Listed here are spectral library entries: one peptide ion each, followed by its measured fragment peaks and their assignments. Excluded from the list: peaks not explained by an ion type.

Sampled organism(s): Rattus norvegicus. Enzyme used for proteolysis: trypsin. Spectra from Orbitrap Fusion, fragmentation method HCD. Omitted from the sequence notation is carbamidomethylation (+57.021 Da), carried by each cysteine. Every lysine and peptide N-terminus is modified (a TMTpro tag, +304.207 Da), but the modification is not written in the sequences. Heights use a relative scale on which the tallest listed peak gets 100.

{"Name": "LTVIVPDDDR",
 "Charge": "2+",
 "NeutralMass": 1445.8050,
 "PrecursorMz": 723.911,
 "peaks": [[157.108, 4, "y(1)-H2O"], [158.092, 10, "y(1)-NH3"], [175.119, 74, "y(1)"], [201.123, 4, "internal TV"], [213.087, 6, "internal PD"], [272.135, 3, "y(2)-H2O"], [273.119, 10, "y(2)-NH3"], [290.146, 100, "y(2)"], [305.214, 18, "intact tag"], [312.155, 4, "internal VPD"], [314.207, 4, "internal TVI"], [328.114, 3, "internal PDD"], [390.303, 15, "a(1)"], [405.173, 38, "y(3)"], [418.298, 30, "b(1)"], [443.140, 7, "internal PDDD"], [501.336, 5, "b(2)-H2O"], [519.346, 24, "b(2)"], [590.419, 7, "a(3)"], [600.226, 6, "y(5)-NH3"], [600.404, 12, "b(3)-H2O"], [617.253, 15, "y(5)"], [618.414, 30, "b(3)"], [703.503, 3, "a(4)"], [716.320, 7, "y(6)"], [731.498, 27, "b(4)"], [829.404, 5, "y(7)"], [830.566, 8, "b(5)"], [928.470, 4, "y(8)"], [1029.520, 10, "y(9)"]]}
Match probability: 99%

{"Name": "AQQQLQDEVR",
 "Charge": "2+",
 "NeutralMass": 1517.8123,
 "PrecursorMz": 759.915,
 "peaks": [[157.109, 8, "y(1)-H2O"], [158.092, 20, "y(1)-NH3"], [175.119, 77, "y(1)"], [227.066, 6, "internal DE-H2O"], [242.150, 7, "internal QL"], [244.093, 7, "internal QD"], [245.077, 9, "internal DE"], [257.125, 13, "internal QQ"], [257.161, 11, "y(2)-NH3"], [274.187, 95, "y(2)"], [305.214, 35, "intact tag"], [348.256, 27, "a(1)"], [370.209, 7, "internal QQL"], [373.136, 10, "internal QDE"], [376.251, 44, "b(1)"], [385.219, 18, "y(3)-H2O"], [403.230, 100, "y(3)"], [501.231, 6, "y(4)-NH3"], [504.310, 33, "b(2)"], [518.257, 10, "y(4)"], [604.373, 6, "a(3)"], [632.369, 26, "b(3)"], [646.315, 9, "y(5)"], [873.509, 12, "b(5)"], [1001.568, 7, "b(6)"], [1116.595, 9, "b(7)"], [1126.547, 6, "y(9)-NH3"], [1143.569, 10, "y(9)"]]}
Match probability: 99%

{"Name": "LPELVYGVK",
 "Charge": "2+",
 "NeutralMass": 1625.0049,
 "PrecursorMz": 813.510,
 "peaks": [[136.076, 6, "imm(Y)"], [199.107, 3, "internal PE-CO"], [227.102, 17, "internal PE"], [305.214, 53, "intact tag"], [340.186, 17, "internal PEL"], [390.303, 67, "a(1)"], [418.298, 100, "b(1)"], [439.254, 6, "internal PELV"], [451.319, 58, "y(1)"], [550.387, 7, "y(2)"], [607.410, 25, "y(3)"], [616.399, 3, "a(3)"], [644.393, 16, "b(3)"], [659.339, 2, "internal PELVYG"], [729.481, 4, "a(4)"], [757.477, 14, "b(4)"], [770.473, 21, "y(4)"], [856.546, 10, "b(5)"], [869.542, 8, "y(5)"], [982.624, 4, "y(6)"], [1076.630, 4, "b(7)"], [1111.661, 2, "y(7)"], [1208.719, 9, "y(8)"]]}
Match probability: 99%

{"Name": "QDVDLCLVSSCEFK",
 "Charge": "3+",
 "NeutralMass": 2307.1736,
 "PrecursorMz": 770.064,
 "peaks": [[120.081, 7, "imm(F)"], [187.108, 6, "internal VS"], [201.124, 7, "internal DL-CO"], [215.103, 4, "internal DV"], [229.118, 3, "internal DL"], [246.127, 9, "internal LC-CO"], [248.070, 6, "internal SC"], [262.086, 3, "internal CE-CO"], [274.122, 7, "internal LC"], [290.080, 9, "internal CE"], [305.214, 14, "intact tag"], [330.129, 3, "internal DVD"], [373.190, 3, "internal CLV"], [377.112, 3, "internal SCE"], [433.273, 13, "b(1)"], [437.149, 3, "internal CEF"], [451.320, 72, "y(1)"], [548.300, 41, "b(2)"], [598.388, 52, "y(2)"], [647.368, 36, "b(3)"], [709.420, 7, "y(3)-H2O"], [727.431, 14, "y(3)"], [762.395, 100, "b(4)"], [875.480, 43, "b(5)"], [887.462, 8, "y(4)"], [974.495, 6, "y(5)"], [1007.513, 8, "a(6)"], [1035.510, 29, "b(6)"], [1061.525, 10, "y(6)"], [1148.593, 8, "b(7)"]]}
Match probability: 99%

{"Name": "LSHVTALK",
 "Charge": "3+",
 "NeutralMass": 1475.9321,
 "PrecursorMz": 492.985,
 "peaks": [[145.097, 5, "internal TA-CO"], [173.092, 5, "internal TA"], [197.103, 8, "internal SH-CO"], [209.139, 5, "internal HV-CO"], [225.098, 5, "internal SH"], [237.134, 4, "internal HV"], [305.214, 28, "intact tag"], [312.692, 12, "b(3)-H2O++"], [321.698, 36, "b(3)++"], [371.232, 5, "b(4)++"], [390.303, 14, "a(1)"], [412.751, 18, "b(5)-H2O++"], [418.298, 48, "b(1)"], [421.756, 7, "b(5)++"], [451.320, 63, "y(1)"], [477.335, 6, "a(2)"], [487.319, 36, "b(2)-H2O"], [505.330, 100, "b(2)"], [564.404, 27, "y(2)"], [614.393, 14, "a(3)"], [624.379, 11, "b(3)-H2O"], [635.441, 14, "y(3)"], [642.389, 26, "b(3)"], [736.489, 19, "y(4)"]]}
Match probability: 99%

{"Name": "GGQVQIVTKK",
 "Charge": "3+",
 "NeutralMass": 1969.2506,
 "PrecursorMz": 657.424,
 "peaks": [[305.214, 46, "intact tag"], [362.236, 8, "b(1)"], [419.258, 10, "b(2)"], [451.320, 100, "y(1)"], [547.316, 36, "b(3)"], [646.385, 19, "b(4)"], [774.443, 40, "b(5)"], [887.524, 15, "b(6)"], [984.671, 11, "y(3)"], [986.594, 12, "b(7)"]]}
Match probability: 99%